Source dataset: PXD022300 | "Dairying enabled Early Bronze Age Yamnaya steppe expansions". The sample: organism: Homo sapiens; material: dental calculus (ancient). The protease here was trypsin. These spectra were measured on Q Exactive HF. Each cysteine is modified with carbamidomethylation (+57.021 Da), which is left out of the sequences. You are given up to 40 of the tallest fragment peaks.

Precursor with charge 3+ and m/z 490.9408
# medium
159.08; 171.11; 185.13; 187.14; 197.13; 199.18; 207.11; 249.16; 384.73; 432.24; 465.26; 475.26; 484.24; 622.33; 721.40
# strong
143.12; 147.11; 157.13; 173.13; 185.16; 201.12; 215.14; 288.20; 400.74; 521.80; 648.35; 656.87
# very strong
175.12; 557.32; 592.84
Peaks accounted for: 175.12 (y1 +R), 288.20 (y2 +L), 400.74 (y7 2+), 465.26 (y8 2+ +Q[Deamidated]), 521.80 (y9 2+ +L), 557.32 (y10 2+ +A), 592.84 (y11 2+ +A), 656.87 (y12 2+ +Q), 159.08 (b2 +AS), 648.35 (y12-NH3 2+), 143.12 (int(GI-CO)), 157.13 (int(AL-CO)), 171.11 (int(GI)), 185.13 (int(AL))
Best candidate: ASQAALQ[Deamidated]AGIDRLR [0.98]
Modifications: deamidation on Q7; Theoretical neutral mass: 1469.7950 Da